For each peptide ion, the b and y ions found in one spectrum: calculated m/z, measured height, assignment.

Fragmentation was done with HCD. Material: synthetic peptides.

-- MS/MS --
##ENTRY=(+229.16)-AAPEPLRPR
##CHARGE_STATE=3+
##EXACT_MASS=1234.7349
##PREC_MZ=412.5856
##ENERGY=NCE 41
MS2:
175.119 26.0 (y1)
214.640 1.0 (y3++)
271.182 2.0 (y4++)
272.172 17.0 (y2)
301.207 32.0 (b1)
319.708 32.0 (y5++)
372.244 100.0 (b2)
384.230 1.0 (y6++)
428.273 2.0 (y3)
432.756 9.0 (y7++)
468.275 5.0 (y8++)
469.297 4.0 (b3)
541.357 2.0 (y4)
598.340 17.0 (b4)
638.410 11.0 (y5)
767.452 2.0 (y6)
864.505 4.0 (y7)

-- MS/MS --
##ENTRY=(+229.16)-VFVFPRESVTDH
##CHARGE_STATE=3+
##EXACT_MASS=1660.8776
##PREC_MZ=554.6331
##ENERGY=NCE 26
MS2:
156.077 24.0 (y1)
271.104 3.0 (y2)
329.239 2.0 (b1)
372.151 2.0 (y3)
476.307 1.0 (b2)
488.303 2.0 (b6++)
575.375 5.0 (b3)
596.340 1.0 (b8++)
645.874 4.0 (b9++)
667.330 2.0 (y11++)
696.398 10.0 (b10++)
722.444 3.0 (b4)
753.911 100.0 (b11++)

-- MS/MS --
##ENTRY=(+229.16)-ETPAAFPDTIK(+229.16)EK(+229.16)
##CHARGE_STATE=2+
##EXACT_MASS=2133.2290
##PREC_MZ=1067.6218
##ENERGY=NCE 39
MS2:
359.213 100.0 (b1)
376.276 32.0 (y1)
460.260 76.0 (b2)
505.318 18.0 (y2)
557.313 3.0 (b3)
628.350 41.0 (b4)
644.897 15.0 (y7++)
699.387 48.0 (b5)
718.432 6.0 (y8++)
753.950 3.0 (y9++)
815.466 3.0 (b11++)
837.995 6.0 (y11++)
846.456 21.0 (b6)
862.576 24.0 (y3)
879.988 2.0 (b12++)
888.519 2.0 (y12++)
975.660 7.0 (y4)
1058.536 9.0 (b8)
1076.708 21.0 (y5)
1159.583 3.0 (b9)
1191.735 3.0 (y6)
1272.667 2.0 (b10)
1288.788 28.0 (y7)
1435.856 5.0 (y8)
1506.893 3.0 (y9)
1577.930 2.0 (y10)
1674.983 5.0 (y11)

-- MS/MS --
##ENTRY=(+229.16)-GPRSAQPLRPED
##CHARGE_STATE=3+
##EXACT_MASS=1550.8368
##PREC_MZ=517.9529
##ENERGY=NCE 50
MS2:
134.045 3.0 (y1)
270.676 23.0 (b3++)
287.192 51.0 (b1)
314.192 7.0 (b4++)
349.711 25.0 (b5++)
360.140 31.0 (y3)
384.244 4.0 (b2)
413.740 100.0 (b6++)
462.267 21.0 (b7++)
516.241 12.0 (y4)
518.809 8.0 (b8++)
629.325 11.0 (y5)
698.415 8.0 (b5)
726.378 37.0 (y6)
826.473 11.0 (b6)
925.474 6.0 (y8)
1012.506 10.0 (y9)
1036.610 4.0 (b8)

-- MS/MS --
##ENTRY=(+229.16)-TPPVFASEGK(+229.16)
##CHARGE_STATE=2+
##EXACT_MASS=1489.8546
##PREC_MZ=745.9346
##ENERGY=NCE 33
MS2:
331.218 45.0 (b1)
376.276 3.0 (y1)
433.297 13.0 (y2)
532.303 6.0 (y8++)
562.340 4.0 (y3)
580.829 100.0 (y9++)
624.392 3.0 (b4)
649.372 12.0 (y4)
720.409 10.0 (y5)
771.460 3.0 (b5)
842.497 2.0 (b6)
867.477 16.0 (y6)
966.546 4.0 (y7)
1058.572 2.0 (b8)
1063.599 15.0 (y8)
1160.651 58.0 (y9)

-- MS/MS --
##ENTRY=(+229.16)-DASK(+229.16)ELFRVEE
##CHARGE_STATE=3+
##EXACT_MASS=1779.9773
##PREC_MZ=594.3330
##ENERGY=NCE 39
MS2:
148.060 13.0 (y1)
277.103 7.0 (y2)
345.197 50.0 (b1)
416.234 12.0 (b2)
430.766 31.0 (b4++)
495.287 100.0 (b5++)
503.266 5.0 (b3)
532.273 8.0 (y4)
551.829 99.0 (b6++)
625.363 52.0 (b7++)
639.866 6.0 (y8++)
679.341 9.0 (y5)
683.382 10.0 (y9++)
718.901 65.0 (y10++)
792.425 26.0 (y6)
921.468 7.0 (y7)